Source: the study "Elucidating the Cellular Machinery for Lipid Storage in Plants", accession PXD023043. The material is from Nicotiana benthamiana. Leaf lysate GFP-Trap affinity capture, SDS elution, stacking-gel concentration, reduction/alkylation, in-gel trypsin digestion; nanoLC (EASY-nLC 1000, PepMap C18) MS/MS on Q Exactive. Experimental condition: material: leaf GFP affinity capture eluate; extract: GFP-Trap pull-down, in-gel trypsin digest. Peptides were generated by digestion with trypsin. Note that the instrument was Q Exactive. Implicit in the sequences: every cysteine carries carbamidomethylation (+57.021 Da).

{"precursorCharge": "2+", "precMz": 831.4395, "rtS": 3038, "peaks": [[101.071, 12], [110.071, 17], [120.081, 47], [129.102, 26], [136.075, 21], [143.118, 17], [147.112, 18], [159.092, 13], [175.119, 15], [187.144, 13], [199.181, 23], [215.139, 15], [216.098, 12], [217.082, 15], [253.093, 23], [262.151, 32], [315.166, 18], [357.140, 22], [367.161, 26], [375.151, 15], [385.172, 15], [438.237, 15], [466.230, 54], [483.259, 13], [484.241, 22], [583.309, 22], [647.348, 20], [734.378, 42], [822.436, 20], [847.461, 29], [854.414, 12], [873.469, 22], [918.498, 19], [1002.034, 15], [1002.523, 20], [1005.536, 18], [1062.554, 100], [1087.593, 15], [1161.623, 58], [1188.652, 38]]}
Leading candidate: SESAVTTIVNLAEEAK (0.90)
PTMs: none; Molecular formula: C70H120N18O28; Calculated monoisotopic mass: 1660.8519 Da; Mass error: +7.5 ppm; Share of listed intensity explained: 22%; Cleavages seen: 7 of 15; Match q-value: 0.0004; Observed mass: 1660.864 Da
Fragment matches:
129.10	y_1-H2O
147.11	y_1
217.08	b_2
357.14	b_4-H2O
375.15	b_4
822.44	p-H2O²⁺
873.47	y_8
1002.52	b_10
1087.59	y_10
1188.65	y_11